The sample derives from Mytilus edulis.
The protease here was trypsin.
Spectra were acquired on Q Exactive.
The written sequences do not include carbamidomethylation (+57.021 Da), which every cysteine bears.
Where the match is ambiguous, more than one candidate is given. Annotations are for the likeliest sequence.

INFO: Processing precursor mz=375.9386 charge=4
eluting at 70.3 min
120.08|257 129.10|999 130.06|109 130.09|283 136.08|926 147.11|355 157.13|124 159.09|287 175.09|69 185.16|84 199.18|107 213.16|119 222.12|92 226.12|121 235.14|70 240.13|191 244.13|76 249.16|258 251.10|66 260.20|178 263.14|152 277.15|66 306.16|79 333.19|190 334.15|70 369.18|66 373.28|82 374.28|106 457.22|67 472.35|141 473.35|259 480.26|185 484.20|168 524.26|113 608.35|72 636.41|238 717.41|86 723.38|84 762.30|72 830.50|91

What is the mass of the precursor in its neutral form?
The m/z less the proton mass (1.00728), all multiplied by 4, is 1499.725 Da.

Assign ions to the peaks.
147.11	y1 +K
333.19	y2 +W
480.26	y3 +F
608.35	y4 +K
723.38	y5 +D
129.10	y1-H2O
130.09	y1-NH3
120.08	Imm-F
136.08	Imm-Y
159.09	Imm-W

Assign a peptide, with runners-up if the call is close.
IEKEDYDKFWK
Probability correct: 0.99
Alternative assignments: -